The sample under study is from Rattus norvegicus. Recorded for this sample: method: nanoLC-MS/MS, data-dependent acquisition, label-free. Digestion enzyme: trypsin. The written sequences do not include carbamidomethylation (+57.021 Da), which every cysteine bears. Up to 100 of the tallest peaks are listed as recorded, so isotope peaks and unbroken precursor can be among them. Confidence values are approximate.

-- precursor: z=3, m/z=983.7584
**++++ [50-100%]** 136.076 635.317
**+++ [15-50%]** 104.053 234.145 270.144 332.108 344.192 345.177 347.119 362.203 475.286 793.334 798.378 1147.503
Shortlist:
1. SGSDYSLTISSLESEDMADYYCLQSK [90%]
Modified residues: only the fixed ones; Chemical formula: C124H189N29O50S2; Precursor error: -1.6 ppm; Intensity explained: 95%; Neutral mass: 2948.253 Da; Residues whose order the peaks leave open: S1-D4, Y5-M17, A18-Y20, S25-K26
Fragment matches:
136.076	Y immonium
635.317	y(5)
475.286	y(4)
234.145	y(2)
104.053	M immonium
332.108	int. SED
798.378	y(6)
345.177	y(3)-NH3
362.203	y(3)
793.334	b(8)-H2O
347.119	b(4)
344.192	y(3)-H2O
1147.503	y(9)